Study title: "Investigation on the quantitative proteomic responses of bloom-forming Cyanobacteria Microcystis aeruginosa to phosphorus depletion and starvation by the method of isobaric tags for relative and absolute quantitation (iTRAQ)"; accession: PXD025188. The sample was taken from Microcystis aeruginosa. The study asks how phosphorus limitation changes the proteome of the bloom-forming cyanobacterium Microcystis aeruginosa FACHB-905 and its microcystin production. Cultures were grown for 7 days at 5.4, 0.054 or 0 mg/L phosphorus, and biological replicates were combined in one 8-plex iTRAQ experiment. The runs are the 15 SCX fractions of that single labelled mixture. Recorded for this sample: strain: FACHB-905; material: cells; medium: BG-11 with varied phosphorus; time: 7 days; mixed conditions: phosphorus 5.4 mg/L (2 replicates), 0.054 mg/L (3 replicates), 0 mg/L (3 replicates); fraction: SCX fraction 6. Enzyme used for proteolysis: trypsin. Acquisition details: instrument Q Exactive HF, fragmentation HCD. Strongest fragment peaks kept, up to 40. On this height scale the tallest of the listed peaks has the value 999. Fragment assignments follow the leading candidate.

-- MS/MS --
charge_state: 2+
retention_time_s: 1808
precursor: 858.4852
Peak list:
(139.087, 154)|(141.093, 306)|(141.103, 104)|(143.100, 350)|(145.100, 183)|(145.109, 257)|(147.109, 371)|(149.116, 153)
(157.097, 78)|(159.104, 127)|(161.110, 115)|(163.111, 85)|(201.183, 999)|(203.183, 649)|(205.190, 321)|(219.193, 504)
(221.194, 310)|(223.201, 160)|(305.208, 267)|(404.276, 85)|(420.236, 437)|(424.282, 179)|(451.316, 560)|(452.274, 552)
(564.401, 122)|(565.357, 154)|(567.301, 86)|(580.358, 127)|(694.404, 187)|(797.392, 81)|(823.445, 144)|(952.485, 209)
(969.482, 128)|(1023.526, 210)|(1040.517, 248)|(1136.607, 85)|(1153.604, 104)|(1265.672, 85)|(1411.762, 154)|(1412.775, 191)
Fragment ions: 305.21 (tag ion), 424.28 (a(1)), 451.32 (y(1)), 452.27 (b(1)), 565.36 (b(2)), 567.30 (y(7)-H2O++), 580.36 (y(2)), 694.40 (b(3)), 823.45 (b(4)), 952.49 (b(5)), 1023.53 (b(6)), 1136.61 (b(7))
Leading candidate: (itraq8)-FLEEEAIEK(itraq8), probability 99%
Modifications: an iTRAQ 8-plex tag on the N-terminus and an iTRAQ 8-plex tag on K9 | Elemental formula: C64[13C]14H126N16[15N]2O24 | Theoretical neutral mass: 1714.9603 Da | Error: -2.6 ppm | Matched intensity: 29% | Species: Microcystis aeruginosa | Neutral mass: 1714.956 Da | Order not shown by the fragments: none